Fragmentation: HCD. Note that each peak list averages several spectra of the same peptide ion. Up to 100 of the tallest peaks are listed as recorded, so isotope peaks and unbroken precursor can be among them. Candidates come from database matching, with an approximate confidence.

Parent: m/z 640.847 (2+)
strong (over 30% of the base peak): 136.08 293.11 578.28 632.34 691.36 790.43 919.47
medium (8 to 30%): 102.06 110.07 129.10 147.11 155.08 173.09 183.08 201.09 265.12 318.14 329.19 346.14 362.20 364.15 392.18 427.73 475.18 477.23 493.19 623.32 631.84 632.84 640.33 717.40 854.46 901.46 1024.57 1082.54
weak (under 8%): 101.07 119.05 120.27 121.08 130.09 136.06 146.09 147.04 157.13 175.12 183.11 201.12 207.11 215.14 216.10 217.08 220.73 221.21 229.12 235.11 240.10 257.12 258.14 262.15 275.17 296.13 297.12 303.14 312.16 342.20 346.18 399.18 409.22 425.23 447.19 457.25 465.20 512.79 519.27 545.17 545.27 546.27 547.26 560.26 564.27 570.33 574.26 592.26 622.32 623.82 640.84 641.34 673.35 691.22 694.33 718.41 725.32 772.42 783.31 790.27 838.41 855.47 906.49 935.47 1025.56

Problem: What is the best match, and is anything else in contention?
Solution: QQGLHFIQPGR
Confidence: near certain
Runners-up: nothing close

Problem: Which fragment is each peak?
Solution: {"101.07": "a1", "110.07": "imm H", "175.12": "y1", "240.10": "b2-NH3", "257.12": "b2", "296.13": "b3-H2O", "297.12": "b3-NH3", "312.16": "y3-NH3", "329.19": "y3", "409.22": "b4-H2O", "427.73": "y7^2", "457.25": "y4", "512.79": "y9^2", "545.27": "b10-NH3^2", "547.26": "b5-NH3", "570.33": "y5", "631.84": "parent-H2O^2", "632.34": "parent-NH3^2", "632.84": "parent-NH3^2 13C", "640.84": "parent^2", "641.34": "parent^2 13C", "694.33": "b6-NH3", "717.40": "y6", "718.41": "y6 13C", "854.46": "y7", "855.47": "y7 13C", "935.47": "b8-NH3", "1024.57": "y9", "1025.56": "y9 13C"}

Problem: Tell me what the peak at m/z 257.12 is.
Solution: That's b2 at m/z 257.12, in other words the first 2 residues (QQ), charge 1+.

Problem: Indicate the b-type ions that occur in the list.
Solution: b2.